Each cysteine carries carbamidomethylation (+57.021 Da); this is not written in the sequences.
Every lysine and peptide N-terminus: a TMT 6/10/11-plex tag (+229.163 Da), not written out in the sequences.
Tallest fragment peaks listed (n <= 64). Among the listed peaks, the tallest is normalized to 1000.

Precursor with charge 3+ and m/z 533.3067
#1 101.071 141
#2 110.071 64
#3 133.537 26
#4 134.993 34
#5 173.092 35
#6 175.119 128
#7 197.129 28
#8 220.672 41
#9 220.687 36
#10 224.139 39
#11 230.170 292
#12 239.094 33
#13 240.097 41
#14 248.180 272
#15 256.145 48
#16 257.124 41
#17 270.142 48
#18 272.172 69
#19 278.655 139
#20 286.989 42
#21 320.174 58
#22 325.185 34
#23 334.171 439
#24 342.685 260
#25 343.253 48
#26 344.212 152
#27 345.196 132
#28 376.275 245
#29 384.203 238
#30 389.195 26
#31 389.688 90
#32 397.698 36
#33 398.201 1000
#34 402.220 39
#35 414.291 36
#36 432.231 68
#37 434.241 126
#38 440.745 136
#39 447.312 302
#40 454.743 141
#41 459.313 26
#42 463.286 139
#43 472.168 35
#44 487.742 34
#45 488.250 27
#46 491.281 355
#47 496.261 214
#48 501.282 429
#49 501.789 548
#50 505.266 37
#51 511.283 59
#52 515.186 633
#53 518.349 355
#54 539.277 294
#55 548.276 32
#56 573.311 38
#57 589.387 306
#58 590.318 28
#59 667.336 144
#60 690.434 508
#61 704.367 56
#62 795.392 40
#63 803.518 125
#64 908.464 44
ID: N(+0.98)GHQQITAAAK
Probability: 0.98
Runners-up: none in contention
Modified residues: deamidation on N1
Calculated mass: 1596.8989 Da
Precursor mass error: -0.4 ppm
Explained intensity: 53%
Peaks accounted for: 101.071 = immonium Q, 110.071 = immonium H, 173.092 = int TA, 230.170 = whole tag, 257.124 = int QQ, 270.142 = b3²⁺, 334.171 = b4²⁺, 345.196 = b1, 376.275 = y1, 389.195 = b5-H2O²⁺, 389.688 = b5-NH3²⁺, 398.201 = b5²⁺, 402.220 = b2, 447.312 = y2, 454.743 = b6²⁺, 496.261 = b7-H2O²⁺, 505.266 = b7²⁺, 511.283 = a3, 518.349 = y3, 539.277 = b3, 589.387 = y4, 667.336 = b4, 690.434 = y5, 795.392 = b5, 803.518 = y6

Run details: Organism of origin: Oceanidesulfovibrio marinus. The sample: run type: fraction series; strain: CS1; material: cells. Digestion enzyme: trypsin. Instrument and fragmentation method: Q Exactive Plus, HCD.